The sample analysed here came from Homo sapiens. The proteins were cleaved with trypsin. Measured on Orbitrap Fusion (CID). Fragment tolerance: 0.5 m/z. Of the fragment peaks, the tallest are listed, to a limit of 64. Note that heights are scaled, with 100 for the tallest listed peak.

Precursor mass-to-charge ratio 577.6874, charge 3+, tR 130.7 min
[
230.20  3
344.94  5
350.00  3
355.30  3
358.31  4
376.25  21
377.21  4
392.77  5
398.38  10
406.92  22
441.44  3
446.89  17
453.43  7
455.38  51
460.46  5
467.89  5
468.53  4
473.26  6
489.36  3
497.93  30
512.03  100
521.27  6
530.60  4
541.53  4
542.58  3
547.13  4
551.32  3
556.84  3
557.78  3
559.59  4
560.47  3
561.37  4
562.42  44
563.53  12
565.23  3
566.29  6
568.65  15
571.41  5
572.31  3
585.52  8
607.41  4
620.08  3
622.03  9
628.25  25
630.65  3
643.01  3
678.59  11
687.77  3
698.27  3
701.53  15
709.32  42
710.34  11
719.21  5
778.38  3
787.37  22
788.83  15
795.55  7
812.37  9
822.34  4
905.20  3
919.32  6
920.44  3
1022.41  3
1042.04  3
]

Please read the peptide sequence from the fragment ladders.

Neutral precursor mass: 1730.040 Da, from m/z 577.6874 at charge 3+.

We read the y series from the C-terminus, starting from water plus a proton (19.018):
y1 376.25: +357.23 = K(+229.16)
y2 562.42: +186.17 = W
y3 709.32: +146.90 = F
y4 822.34: +113.02 = L/I
Intact peptide (MH+) less the final y ion: 908.71 = an unresolved gap

b series, read from the N-terminus, beginning at a proton (1.007):
b ion 698.27: +697.26 = an unresolved gap
b ion 812.37: +114.10 = N
b ion 1022.41: +210.04 = a gap, perhaps L/I + P
From the final b ion to the whole peptide (MH+ minus water): 690.63 = an unresolved gap

Given the precursor mass, the b ion at 812.37 and the y ion at 822.34 break bonds that are 97.34 apart: P

Together the steps give {697.26}NPLFWK[+229.1629], with each open stretch written as its mass. L stands for leucine or isoleucine, which have the same mass.

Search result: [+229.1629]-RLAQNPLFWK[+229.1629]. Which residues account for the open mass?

Gap 697.26 -> [+229.1629]-RLAQ (697.444)
Its calculated mass is 1730.040 Da, and the precursor gives 1730.040.

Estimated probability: 99%
Peak annotations: 512.03 = b7²⁺, 455.38 = b6²⁺, 562.42 = y2, 709.32 = y3, 406.92 = b5²⁺, 376.25 = y1, 563.53 = y2 isotope, 678.59 = b9²⁺, 710.34 = y3 isotope, 812.37 = b5, 377.21 = y1 isotope, 822.34 = y4, 1022.41 = b7, 698.27 = b4